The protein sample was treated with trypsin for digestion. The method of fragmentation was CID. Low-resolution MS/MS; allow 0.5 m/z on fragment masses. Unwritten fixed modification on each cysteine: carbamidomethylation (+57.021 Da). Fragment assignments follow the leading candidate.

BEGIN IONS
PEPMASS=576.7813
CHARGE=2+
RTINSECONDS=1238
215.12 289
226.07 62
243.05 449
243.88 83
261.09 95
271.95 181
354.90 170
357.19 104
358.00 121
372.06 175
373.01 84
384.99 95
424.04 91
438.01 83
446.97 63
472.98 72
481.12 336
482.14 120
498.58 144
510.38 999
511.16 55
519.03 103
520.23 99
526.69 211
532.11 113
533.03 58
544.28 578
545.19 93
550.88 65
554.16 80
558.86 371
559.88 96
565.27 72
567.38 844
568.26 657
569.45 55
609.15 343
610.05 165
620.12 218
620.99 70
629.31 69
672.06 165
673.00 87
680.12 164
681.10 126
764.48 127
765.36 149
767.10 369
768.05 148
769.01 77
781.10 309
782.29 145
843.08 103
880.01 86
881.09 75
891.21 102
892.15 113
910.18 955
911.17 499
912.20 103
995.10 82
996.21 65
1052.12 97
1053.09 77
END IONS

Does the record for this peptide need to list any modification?
The answer is no.

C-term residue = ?
Lysine, i.e. K.

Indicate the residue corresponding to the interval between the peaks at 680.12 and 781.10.
The gap comes to 100.98. The residue that fits is threonine (T), residue mass 101.05.

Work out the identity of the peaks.
424.04 = y3, 481.12 = y4, 609.15 = y5, 680.12 = y6, 781.10 = y7, 910.18 = y8, 243.05 = b2, 372.06 = b3, 472.98 = b4, 544.28 = b5, 672.06 = b6, 843.08 = b8, 215.12 = a2, 567.38 = parent-H2O 2+, 482.14 = y4 M+1, 545.19 = b5 M+1, 610.05 = y5 M+1, 673.00 = b6 M+1, 782.29 = y7 M+1, 911.17 = y8 M+1

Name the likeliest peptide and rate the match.
IEETAQGNYK, 0.99

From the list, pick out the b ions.
b2, b3, b4, b5, b6 and b8.

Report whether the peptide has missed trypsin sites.
No site was missed.

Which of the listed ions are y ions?
y3, y4, y5, y6, y7 and y8.